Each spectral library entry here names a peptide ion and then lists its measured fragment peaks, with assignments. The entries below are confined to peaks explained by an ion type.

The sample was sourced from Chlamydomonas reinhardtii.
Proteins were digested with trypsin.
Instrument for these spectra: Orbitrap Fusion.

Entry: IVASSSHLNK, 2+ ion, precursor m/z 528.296
{110.071, 10} [imm. H]
{185.165, 84} [a2]
{213.160, 45} [b2]
{422.219, 16} [y8(2+)]
{471.753, 10} [y9(2+)]
{511.300, 8} [y4]
{685.362, 8} [y6]
{754.384, 25} [y7-H2O]
{772.394, 23} [y7]
{825.421, 14} [y8-H2O]
{843.432, 100} [y8]
{942.501, 18} [y9]
Match confidence: high, 99%

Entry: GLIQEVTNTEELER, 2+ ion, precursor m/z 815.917
{143.118, 8} [a2]
{171.113, 21} [b2]
{175.118, 21} [y1]
{242.148, 27} [internal-IQ]
{258.108, 9} [internal-QE]
{284.197, 11} [b3]
{371.190, 7} [internal-IQE]
{417.244, 8} [y3]
{546.285, 10} [y4]
{776.376, 10} [y6]
{890.420, 23} [y7]
{991.467, 100} [y8]
{1090.534, 70} [y9]
{1219.583, 65} [y10]
{1329.617, 9} [y11-H2O]
{1330.618, 22} [y11-NH3]
{1347.637, 33} [y11]
Match confidence: high, 99%

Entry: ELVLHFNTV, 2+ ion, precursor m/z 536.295
{84.045, 12} [imm. E-H2O]
{86.097, 100} [imm. L/I]
{102.055, 17} [a1]
{110.071, 45} [imm. H]
{118.086, 39} [y1]
{120.081, 6} [imm. F]
{201.123, 14} [y2-H2O]
{215.139, 99} [a2]
{219.134, 29} [y2]
{223.154, 6} [internal-LH-CO]
{225.123, 14} [b2-H2O]
{243.133, 30} [b2]
{251.150, 30} [internal-LH]
{285.133, 29} [internal-HF]
{324.192, 17} [b3-H2O]
{342.203, 6} [b3]
{350.218, 36} [internal-VLH]
{398.219, 18} [internal-LHF]
{399.175, 17} [internal-HFN]
{497.284, 12} [internal-VLHF]
{512.264, 12} [internal-LHFN]
{574.334, 31} [b5-H2O]
{599.293, 6} [y5-H2O]
{600.275, 13} [y5-NH3]
{617.304, 14} [y5]
{712.374, 7} [y6-H2O]
{713.356, 13} [y6-NH3]
{721.404, 15} [b6-H2O]
{730.384, 8} [y6]
{739.411, 6} [b6]
{812.435, 6} [y7-NH3]
{829.450, 9} [y7]
{835.447, 29} [b7-H2O]
{836.439, 10} [b7-NH3]
{936.496, 7} [b8-H2O]
Match confidence: high, 99%

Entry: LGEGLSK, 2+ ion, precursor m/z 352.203
{129.102, 40} [y1-H2O]
{130.086, 14} [y1-NH3]
{147.113, 27} [y1]
{171.113, 17} [b2]
{216.134, 22} [y2-H2O]
{234.144, 40} [y2]
{244.093, 21} [internal-GEG]
{404.250, 27} [y4]
{533.293, 15} [y5]
{590.314, 100} [y6]
Match confidence: high, 98%

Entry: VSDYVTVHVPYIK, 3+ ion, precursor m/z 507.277
{130.086, 10} [y1-NH3]
{136.076, 60} [imm. Y]
{147.113, 17} [y1]
{159.113, 44} [a2]
{187.108, 28} [b2]
{203.066, 7} [internal-SD]
{251.102, 25} [internal-DY-CO]
{260.197, 12} [y2]
{261.123, 10} [internal-PY]
{279.097, 13} [internal-DY]
{338.182, 9} [internal-TVH]
{348.119, 7} [internal-SDY-H2O]
{366.129, 23} [internal-SDY]
{374.207, 9} [internal-PYI]
{378.166, 7} [internal-DYV]
{378.724, 18} [y6(2+)]
{437.250, 14} [internal-VTVH]
{465.198, 11} [b4]
{478.781, 9} [y8(2+)]
{479.211, 8} [internal-DYVT]
{520.312, 100} [y4]
{528.316, 19} [y9(2+)]
{609.848, 17} [y10(2+)]
{619.381, 23} [y5]
{667.361, 38} [y11(2+)]
{701.873, 10} [y12-H2O(2+)]
{702.375, 14} [y12-H2O(2+) isotope]
{710.878, 63} [y12(2+)]
{711.378, 81} [y12(2+) isotope]
{756.440, 25} [y6]
{855.509, 21} [y7]
{901.443, 13} [b8]
{956.556, 41} [y8]
{1055.623, 12} [y9]
Match confidence: high, 99%

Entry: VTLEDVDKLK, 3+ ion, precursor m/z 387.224
{129.102, 88} [y1-H2O]
{130.086, 26} [y1-NH3]
{147.113, 35} [y1]
{173.128, 49} [a2]
{201.123, 23} [b2]
{301.697, 16} [y5(2+)]
{414.726, 46} [y7-H2O(2+)]
{480.273, 40} [y8(2+)]
{503.319, 55} [y4]
{530.798, 21} [y9(2+)]
{602.388, 38} [y5]
{717.415, 72} [y6]
{828.447, 41} [y7-H2O]
{846.457, 100} [y7]
Match confidence: high, 99%